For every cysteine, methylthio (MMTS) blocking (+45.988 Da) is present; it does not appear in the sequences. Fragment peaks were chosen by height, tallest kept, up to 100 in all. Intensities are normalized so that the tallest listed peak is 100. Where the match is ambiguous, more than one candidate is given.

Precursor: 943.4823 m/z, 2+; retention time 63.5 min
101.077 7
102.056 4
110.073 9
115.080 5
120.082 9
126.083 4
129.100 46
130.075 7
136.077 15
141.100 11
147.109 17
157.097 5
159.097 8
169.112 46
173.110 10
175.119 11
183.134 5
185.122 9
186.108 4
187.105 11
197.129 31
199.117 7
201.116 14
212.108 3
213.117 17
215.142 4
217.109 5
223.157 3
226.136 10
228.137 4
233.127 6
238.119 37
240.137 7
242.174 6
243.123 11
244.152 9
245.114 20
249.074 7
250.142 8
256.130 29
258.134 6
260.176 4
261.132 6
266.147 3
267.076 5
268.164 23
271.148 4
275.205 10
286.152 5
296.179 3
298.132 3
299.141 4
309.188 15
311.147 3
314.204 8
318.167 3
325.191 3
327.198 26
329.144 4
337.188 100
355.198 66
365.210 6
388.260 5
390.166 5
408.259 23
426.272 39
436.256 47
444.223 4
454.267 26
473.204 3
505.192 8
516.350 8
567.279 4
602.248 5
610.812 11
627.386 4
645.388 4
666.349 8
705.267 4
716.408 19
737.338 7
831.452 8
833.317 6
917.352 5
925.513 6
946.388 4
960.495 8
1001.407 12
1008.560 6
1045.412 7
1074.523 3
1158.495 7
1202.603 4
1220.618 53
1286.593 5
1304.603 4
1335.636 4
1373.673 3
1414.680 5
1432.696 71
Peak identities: 275.205 [y2]; 516.350 [y4]; 645.388 [y5]; 831.452 [y7]; 960.495 [y8]; 1220.618 [y10]; 610.812 [y10²⁺]; 1335.636 [y11]; 1432.696 [y12]; 197.129 [b2]; 268.164 [b3]; 355.198 [b4]; 454.267 [b5]; 666.349 [b7]; 627.386 [y5-H2O]; 1202.603 [y10-H2O]; 1414.680 [y12-H2O]; 337.188 [b4-H2O]; 436.256 [b5-H2O]; 426.272 [a5]; 238.119 [int. PAS-H2O]; 256.130 [int. PAS]; 329.144 [int. AEQ]; 390.166 [int. PYE]; 473.204 [int. PDPY]; 505.192 [int. DPYE]; 567.279 [int. PASVPD]; 602.248 [int. PDPYE]; 102.056 [imm E]; 136.077 [imm Y]
Plausible peptides: {"VPASVPDPYEDAEQLKK": 0.99}
Calculated monoisotopic mass: 1884.9469 Da
Precursor mass error: +1.7 ppm
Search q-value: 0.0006
Precursor neutral mass: 1884.950 Da
Order taken from the database: V1-P2, P8-Y9, D11-A12, Q14-L15

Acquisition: The sample was sourced from Solanum tuberosum. Sample conditions: material: tuber tissue. Proteins were subjected to digestion with trypsin. Acquisition was done on Q Exactive.